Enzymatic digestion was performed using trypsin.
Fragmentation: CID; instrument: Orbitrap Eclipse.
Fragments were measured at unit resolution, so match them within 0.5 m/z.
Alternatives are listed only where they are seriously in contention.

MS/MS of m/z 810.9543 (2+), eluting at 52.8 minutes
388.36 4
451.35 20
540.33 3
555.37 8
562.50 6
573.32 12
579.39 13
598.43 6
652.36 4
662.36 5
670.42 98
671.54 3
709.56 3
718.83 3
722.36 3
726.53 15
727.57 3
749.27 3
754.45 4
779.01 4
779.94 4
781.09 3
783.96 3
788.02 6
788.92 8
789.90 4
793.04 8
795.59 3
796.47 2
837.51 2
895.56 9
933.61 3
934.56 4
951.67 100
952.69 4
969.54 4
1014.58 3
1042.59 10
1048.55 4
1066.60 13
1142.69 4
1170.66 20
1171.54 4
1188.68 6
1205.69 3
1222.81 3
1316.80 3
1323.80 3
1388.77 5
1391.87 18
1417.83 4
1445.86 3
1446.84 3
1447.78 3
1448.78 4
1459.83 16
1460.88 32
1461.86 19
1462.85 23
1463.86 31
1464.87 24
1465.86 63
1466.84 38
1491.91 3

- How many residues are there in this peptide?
  It contains 11 residues.

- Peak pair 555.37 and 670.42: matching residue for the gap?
  The two peaks differ by 115.05; this matches aspartate (D), residue mass 115.03.

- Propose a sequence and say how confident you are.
  (+42.01)-AALTRDPQFQK(+304.21)
Confidence in the match: 99%
Also possible: -

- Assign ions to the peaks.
  951.67 = y5, 670.42 = b6, 1170.66 = b10, 451.35 = y1, 726.53 = y3, 1066.60 = y6, 579.39 = y2, 1042.59 = b9, 895.56 = b8, 555.37 = b5, 562.50 = y2-NH3, 1142.69 = a10, 952.69 = y5 isotope, 1048.55 = y6-H2O, 652.36 = b6-H2O, 1171.54 = b10 isotope, 934.56 = y5-NH3, 754.45 = y10 2+, 1014.58 = a9, 1323.80 = y8, 933.61 = y5-H2O, 671.54 = b6 isotope, 1222.81 = y7, 1205.69 = y7-NH3, 709.56 = y3-NH3, 727.57 = y3 isotope, 837.51 = y4-NH3

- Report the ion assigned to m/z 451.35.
  Ion: y1. m/z: 451.35. Corresponds to the last residue (K), charge 1+.

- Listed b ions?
  b5, b6, b8, b9 and b10.

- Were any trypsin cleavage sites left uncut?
  1: after R5.

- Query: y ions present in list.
  y1, y2, y3, y5, y6, y7, y8 and y10.